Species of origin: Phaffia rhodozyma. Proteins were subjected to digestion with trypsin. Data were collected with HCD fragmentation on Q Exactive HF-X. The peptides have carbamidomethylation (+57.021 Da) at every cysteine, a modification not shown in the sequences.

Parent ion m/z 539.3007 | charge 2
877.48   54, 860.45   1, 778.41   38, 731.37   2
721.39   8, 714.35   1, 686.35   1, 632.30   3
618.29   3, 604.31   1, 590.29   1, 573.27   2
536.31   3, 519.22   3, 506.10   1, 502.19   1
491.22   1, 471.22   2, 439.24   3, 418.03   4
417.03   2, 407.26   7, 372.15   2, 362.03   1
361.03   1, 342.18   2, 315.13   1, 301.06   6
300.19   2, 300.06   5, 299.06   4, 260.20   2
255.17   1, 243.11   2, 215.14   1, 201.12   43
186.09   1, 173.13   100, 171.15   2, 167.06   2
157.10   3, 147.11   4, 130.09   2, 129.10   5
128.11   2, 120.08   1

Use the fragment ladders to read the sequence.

Precursor record: m/z 539.3007 | charge 2+ | neutral mass 1076.587 Da.

Reading the y ions from the C-terminus, with water plus a proton (19.018) as the start:
y1 147.11: +128.09 = K
y2 260.20: +113.09 = L/I
y3 407.26: +147.06 = F
y4 536.31: +129.05 = E
y6 721.39: +185.08 = a gap (could be A + N, or G + Q, in either order)
y7 778.41: +57.02 = G
y8 877.48: +99.07 = V
Remaining mass between the last y ion and MH+: 200.11 = a gap (could be L/I + S, or T + V, in either order)

The b ions, taken from the N-terminus, build up from a proton (1.007):
b2 201.12: +200.11 = a gap (could be L/I + S, or T + V, in either order)
b3 300.19: +99.07 = V

Partial sequence: (200.11 Da)VG(185.08 Da)EFLK. Each L may be isoleucine.

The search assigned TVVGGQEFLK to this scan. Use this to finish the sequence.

200.11: TV, 200.116 by calculation
185.08: GQ, 185.080 by calculation
Calculated mass 1076.587 Da; observed 1076.587 Da.

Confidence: firm
Annotated peaks:
ion	m/z
immonium F	120.08
y1-H2O	129.10
y1-NH3	130.09
y1	147.11
int VG	157.10
a2	173.13
int GQ	186.09
b2	201.12
int GGQ	243.11
y2	260.20
b3	300.19
int GQE	315.13
int VGGQ	342.18
int GGQE	372.15
y3	407.26
y8++	439.24
y4	536.31
y6	721.39
y7	778.41
y8-NH3	860.45
y8	877.48